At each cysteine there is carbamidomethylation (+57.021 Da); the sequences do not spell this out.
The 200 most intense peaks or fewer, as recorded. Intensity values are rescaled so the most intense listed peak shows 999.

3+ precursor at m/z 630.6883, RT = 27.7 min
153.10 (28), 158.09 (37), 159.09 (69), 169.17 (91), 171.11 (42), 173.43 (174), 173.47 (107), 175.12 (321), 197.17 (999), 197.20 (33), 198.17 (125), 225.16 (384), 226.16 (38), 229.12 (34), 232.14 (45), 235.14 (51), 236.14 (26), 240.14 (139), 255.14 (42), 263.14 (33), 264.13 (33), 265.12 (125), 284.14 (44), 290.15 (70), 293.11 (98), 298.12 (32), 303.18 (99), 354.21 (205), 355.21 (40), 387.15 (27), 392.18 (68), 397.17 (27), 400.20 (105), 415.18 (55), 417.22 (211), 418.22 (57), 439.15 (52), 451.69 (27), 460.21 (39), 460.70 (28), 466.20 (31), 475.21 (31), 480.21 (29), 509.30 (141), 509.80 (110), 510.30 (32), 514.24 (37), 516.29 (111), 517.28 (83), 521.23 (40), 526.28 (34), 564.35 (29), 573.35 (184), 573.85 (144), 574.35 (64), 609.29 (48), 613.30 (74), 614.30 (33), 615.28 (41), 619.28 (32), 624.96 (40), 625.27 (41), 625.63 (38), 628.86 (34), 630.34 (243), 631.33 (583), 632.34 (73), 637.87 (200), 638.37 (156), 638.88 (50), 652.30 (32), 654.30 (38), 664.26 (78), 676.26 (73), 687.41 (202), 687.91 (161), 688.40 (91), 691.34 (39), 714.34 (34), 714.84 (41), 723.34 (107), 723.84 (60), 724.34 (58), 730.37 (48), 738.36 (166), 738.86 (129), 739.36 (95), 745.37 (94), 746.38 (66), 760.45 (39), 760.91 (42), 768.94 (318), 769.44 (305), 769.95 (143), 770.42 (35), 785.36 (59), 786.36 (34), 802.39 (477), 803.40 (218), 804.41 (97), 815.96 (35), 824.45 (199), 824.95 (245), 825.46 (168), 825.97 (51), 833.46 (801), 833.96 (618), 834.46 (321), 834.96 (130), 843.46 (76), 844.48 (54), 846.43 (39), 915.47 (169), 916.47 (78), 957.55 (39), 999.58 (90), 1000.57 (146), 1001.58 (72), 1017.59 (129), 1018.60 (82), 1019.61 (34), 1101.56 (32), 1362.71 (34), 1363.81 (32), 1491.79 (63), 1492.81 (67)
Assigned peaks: 158.09: y1-NH3+ | 175.12: y1+ | 197.17: a2+ | 198.17: a2+ isotope | 225.16: b2+ | 226.16: b2+ isotope | 229.12: internal VE | 263.14: internal YV | 265.12: internal EY-CO | 290.15: y2+ | 293.11: internal EY | 354.21: b3+ | 355.21: b3+ isotope | 392.18: internal VEY | 509.30: y8++ | 509.80: y8++ isotope | 510.30: y8++ 2nd isotope | 521.23: internal EYVE | 564.35: y9-H2O++ | 573.35: y9++ | 573.85: y9++ isotope | 574.35: y9++ 2nd isotope | 628.86: y10-H2O++ | 637.87: y10++ | 638.37: y10++ isotope | 687.41: y11++ | 687.91: y11++ isotope | 688.40: y11++ 2nd isotope | 691.34: y5-NH3+ | 745.37: b6+ | 746.38: b6+ isotope | 768.94: y12++ | 769.44: y12++ isotope | 769.95: y12++ 2nd isotope | 824.45: y13-H2O++ | 824.95: y13-NH3++ | 825.46: y13-NH3++ isotope | 833.46: y13++ | 833.96: y13++ isotope | 834.46: y13++ 2nd isotope | 834.96: y13++ 3rd isotope | 999.58: y8-H2O+ | 1000.57: y8-NH3+ | 1001.58: y8-NH3+ isotope | 1017.59: y8+ | 1018.60: y8+ isotope
Potential peptides:
1) [+26.0157]-VVEYVEKPVIVYRDR, 0.80

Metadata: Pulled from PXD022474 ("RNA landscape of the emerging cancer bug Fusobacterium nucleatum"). Derived from Fusobacterium nucleatum subsp. nucleatum ATCC 23726. Sample conditions: strain: ATCC 23726. The protease here was trypsin. Mass spectrometer: Orbitrap Fusion. Fragmentation method: HCD.